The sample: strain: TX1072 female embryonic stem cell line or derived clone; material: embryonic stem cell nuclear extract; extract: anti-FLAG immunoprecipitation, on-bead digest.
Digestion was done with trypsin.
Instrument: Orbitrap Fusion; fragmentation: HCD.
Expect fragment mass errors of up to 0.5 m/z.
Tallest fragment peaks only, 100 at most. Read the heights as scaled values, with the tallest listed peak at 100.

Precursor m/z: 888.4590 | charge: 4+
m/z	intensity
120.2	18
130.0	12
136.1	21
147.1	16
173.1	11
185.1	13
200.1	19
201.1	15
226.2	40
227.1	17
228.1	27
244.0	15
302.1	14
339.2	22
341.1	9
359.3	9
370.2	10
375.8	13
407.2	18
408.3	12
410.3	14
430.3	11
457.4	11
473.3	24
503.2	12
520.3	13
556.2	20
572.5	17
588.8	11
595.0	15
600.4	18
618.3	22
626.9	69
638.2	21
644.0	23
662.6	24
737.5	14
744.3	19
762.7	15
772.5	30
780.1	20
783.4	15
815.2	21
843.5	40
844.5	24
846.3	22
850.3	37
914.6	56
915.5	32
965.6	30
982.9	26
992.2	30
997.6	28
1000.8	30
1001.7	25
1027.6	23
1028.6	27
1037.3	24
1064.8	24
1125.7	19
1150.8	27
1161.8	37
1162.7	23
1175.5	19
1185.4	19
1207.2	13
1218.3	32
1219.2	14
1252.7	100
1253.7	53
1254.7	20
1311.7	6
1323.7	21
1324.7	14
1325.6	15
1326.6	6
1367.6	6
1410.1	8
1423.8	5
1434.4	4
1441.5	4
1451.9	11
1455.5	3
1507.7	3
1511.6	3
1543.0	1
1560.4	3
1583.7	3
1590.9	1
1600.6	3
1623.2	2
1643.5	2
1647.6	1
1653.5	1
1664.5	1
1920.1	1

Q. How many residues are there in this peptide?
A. A total of 33 residues.

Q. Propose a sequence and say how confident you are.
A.
- QDYIDYSDSGKNTLVTEAVQAPQLAAEAVNVIK (0.90)

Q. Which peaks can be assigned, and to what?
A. 1252.7: y12, 626.9: y12++, 914.6: y9, 1253.7: y12 13C, 843.5: y8, 226.2: b2-H2O, 850.3: b15++, 915.5: y9 13C, 1000.8: b18++, 772.5: y7, 965.6: b17++, 992.2: b18-H2O++, 473.3: y4, 662.6: y13++, 844.5: y8 13C, 1027.6: y10, 618.3: b5-NH3, 136.1: imm Y, 1323.7: y13, 744.3: b13++, 407.2: b3, 572.5: y5, 147.1: y1, 244.0: b2, 1324.7: y13 13C, 520.3: b4, 503.2: b4-NH3, 1451.9: y14, 359.3: y3, 1600.6: b14, 1583.7: b14-NH3

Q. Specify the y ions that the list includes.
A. y1, y3, y4, y5, y7, y8, y9, y10, y12, y13 and y14.

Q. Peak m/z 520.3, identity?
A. m/z 520.3, ion b4, the first 4 residues (QDYI), charge 1+.